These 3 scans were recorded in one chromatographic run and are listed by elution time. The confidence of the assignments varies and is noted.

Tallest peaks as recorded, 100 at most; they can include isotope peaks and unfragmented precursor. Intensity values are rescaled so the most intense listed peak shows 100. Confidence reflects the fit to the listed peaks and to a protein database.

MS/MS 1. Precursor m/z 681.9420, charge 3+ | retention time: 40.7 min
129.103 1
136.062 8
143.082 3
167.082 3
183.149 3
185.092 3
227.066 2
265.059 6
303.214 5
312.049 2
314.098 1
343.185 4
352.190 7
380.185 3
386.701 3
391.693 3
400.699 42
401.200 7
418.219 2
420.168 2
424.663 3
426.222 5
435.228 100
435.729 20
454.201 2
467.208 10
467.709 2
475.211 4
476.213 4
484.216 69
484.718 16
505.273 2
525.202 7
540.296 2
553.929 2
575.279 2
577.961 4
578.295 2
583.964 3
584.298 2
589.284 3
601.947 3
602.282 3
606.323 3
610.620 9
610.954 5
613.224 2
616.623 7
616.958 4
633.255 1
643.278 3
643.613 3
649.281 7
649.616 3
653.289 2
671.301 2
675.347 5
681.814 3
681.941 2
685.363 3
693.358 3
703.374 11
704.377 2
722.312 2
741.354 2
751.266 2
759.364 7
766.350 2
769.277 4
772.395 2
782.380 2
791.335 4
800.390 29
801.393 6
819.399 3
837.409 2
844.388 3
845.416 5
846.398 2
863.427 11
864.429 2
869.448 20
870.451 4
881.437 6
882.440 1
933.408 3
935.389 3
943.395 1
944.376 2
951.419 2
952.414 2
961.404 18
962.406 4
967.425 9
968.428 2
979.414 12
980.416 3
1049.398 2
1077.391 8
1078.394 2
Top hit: TSS[Phospho]KESS[Phospho]PIPS[Phospho]PTSDRK, 45%; or TSS[Phospho]KES[Phospho]SPIPS[Phospho]PTSDRK, 15%; or T[Phospho]SSKESS[Phospho]PIPS[Phospho]PTSDRK, 10%; or TS[Phospho]SKESS[Phospho]PIPS[Phospho]PTSDRK, 5%
Localization is not certain.
Ion assignments (first sequence): 303.21 y2, 505.27 y4, 606.32 y5, 703.37 y6, 352.19 y6++, 967.43 y8, 484.22 y8++, 589.28 y10++, 613.22 b5, 1077.39 b9, 129.10 y1-H2O, 685.36 y6-H2O, 343.19 y6-H2O++, 772.40 y7-H3PO4, 386.70 y7-H3PO4++, 869.45 y8-H3PO4, 435.23 y8-H3PO4++, 475.21 y8-H2O++, 540.30 y10-H3PO4++, 769.28 b7-H3PO4, 979.41 b9-H3PO4, 1049.40 a9, 649.28 p-H3PO4+++, 681.94 p+++, 265.06 int. S[Phospho]P, 435.73 y8-H3PO4++ 13C, 484.72 y8++ 13C, 649.62 p-H3PO4+++ 13C, 704.38 y6 13C, 870.45 y8-H3PO4 13C, 968.43 y8 13C, 980.42 b9-H3PO4 13C, 1078.39 b9 13C

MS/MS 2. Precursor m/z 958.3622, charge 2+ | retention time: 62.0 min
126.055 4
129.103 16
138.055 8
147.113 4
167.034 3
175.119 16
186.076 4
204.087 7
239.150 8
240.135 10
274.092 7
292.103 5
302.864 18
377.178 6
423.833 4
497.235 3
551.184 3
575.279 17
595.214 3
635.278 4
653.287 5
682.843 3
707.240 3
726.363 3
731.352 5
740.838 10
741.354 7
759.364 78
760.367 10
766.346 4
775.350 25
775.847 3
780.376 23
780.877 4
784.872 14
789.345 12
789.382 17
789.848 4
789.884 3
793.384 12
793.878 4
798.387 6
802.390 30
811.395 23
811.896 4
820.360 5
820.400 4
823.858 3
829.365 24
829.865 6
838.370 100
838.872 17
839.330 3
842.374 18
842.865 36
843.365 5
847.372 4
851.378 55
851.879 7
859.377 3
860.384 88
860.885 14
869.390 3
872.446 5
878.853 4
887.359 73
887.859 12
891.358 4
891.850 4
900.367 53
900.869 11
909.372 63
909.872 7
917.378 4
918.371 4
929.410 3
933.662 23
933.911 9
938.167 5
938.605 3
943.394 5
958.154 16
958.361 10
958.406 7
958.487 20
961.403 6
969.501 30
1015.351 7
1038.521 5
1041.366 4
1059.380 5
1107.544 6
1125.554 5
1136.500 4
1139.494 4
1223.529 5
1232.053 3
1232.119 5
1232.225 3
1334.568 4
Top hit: T[Phospho]SS[Phospho]KESS[Phospho]PIPSPTSDR, 60%; or TS[Phospho]S[Phospho]KESS[Phospho]PIPSPTSDR, 10%
Localization is not certain.
Ion assignments (first sequence): 175.12 y1, 377.18 y3, 575.28 y5, 759.36 y7, 872.45 y8, 969.50 y9, 1136.50 y10, 1223.53 y11, 740.84 y13++, 741.35 y7-H2O, 1038.52 y10-H3PO4, 1125.55 y11-H3PO4, 1334.57 y12-H2O, 775.35 y14-H3PO4++, 595.21 b5-H3PO4, 1059.38 b9-H3PO4, 909.37 p-H3PO4++, 958.36 p++, 760.37 y7 13C, 775.85 y14-H3PO4++ 13C, 909.87 p-H3PO4++ 13C

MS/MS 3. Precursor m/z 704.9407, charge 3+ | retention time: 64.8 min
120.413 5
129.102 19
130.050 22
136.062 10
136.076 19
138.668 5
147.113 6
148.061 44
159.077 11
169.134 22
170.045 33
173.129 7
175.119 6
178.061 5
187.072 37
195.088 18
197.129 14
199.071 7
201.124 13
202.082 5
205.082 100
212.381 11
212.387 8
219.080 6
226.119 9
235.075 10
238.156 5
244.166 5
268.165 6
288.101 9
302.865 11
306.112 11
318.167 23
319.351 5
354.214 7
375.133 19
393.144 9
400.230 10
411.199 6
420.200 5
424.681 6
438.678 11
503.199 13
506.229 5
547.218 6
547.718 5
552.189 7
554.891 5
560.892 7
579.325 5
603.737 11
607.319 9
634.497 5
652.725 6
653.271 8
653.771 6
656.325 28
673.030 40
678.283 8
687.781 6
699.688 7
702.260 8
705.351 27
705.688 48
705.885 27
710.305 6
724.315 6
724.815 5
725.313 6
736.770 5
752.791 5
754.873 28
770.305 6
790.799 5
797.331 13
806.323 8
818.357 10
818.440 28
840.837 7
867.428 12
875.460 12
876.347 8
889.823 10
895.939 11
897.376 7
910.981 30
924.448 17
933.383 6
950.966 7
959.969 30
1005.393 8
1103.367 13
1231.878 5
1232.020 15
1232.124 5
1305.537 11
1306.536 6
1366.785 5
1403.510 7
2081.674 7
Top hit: GHPQEES[Phospho]EESNVSM[Oxidation]ASLGE, 99%
Ion assignments: 148.06 y1, 205.08 y2, 318.17 y3, 710.31 y7, 195.09 b2, 420.20 b4, 678.28 b6, 1103.37 b9, 552.19 b9++, 652.73 b11++, 1403.51 b12, 702.26 b12++, 130.05 y1-H2O, 187.07 y2-H2O, 876.35 b8-H3PO4, 438.68 b8-H3PO4++, 1005.39 b9-H3PO4, 503.20 b9-H3PO4++, 603.74 b11-H3PO4++, 1305.54 b12-H3PO4, 653.27 b12-H3PO4++, 736.77 b13-H2O++, 770.31 b14-H3PO4++, 889.82 b16-NH3++, 288.10 int. SM[Oxidation]A-H2O, 306.11 int. SM[Oxidation]A, 393.14 int. SM[Oxidation]AS, 653.77 b12-H3PO4++ 13C, 1306.54 b12-H3PO4 13C

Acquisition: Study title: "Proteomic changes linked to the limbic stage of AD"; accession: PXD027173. Sampled organism(s): Homo sapiens. Protease for the digest: trypsin. MS/MS on Q Exactive HF, fragmentation by HCD.